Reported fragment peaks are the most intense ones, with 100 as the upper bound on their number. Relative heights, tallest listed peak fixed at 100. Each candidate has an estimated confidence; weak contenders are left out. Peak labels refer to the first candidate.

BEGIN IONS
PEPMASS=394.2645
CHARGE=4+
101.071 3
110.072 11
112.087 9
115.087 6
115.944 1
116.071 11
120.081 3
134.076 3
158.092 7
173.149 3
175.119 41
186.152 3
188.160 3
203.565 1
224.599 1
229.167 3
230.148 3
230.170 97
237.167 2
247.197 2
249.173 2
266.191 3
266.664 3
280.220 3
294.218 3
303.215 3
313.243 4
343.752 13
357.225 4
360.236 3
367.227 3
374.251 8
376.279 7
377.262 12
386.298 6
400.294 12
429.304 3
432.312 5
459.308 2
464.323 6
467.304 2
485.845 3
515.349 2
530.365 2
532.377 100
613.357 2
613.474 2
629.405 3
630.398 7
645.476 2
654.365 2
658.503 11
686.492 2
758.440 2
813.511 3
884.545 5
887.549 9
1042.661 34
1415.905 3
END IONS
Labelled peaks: y1 = 175.119, y2 = 532.377, b1^2+ = 294.218, b2 = 686.492, b2^2+ = 343.752, b3^2+ = 400.294, b4^2+ = 464.323, b5 = 1042.661, y1-NH3 = 158.092, y2-NH3 = 515.349, y4-NH3 = 758.440, a2 = 658.503, imm Q = 101.071, imm R-NH3 = 112.087, whole tag = 230.170
Call: [+229.1629]-K[+229.1629]VLQDK[+229.1629]R
How sure: 0.99
Modifications: a TMT 6/10/11-plex tag on the N-terminus, a TMT 6/10/11-plex tag on K1 and a TMT 6/10/11-plex tag on K6
Formula: C62[13C]12H131N16[15N]3O17
Matched intensity: 67%
Bond coverage: 6 of 6
Measured neutral mass: 1573.029 Da
Order not fixed by the main ion series: none

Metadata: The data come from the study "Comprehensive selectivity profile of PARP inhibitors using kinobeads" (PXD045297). Sample: Homo sapiens. Conditions of this sample: material: lysate mix of HEK293, K-562, HepG2 cells and placenta; method: kinobeads pull-down, TMT labelled. The digestion used trypsin.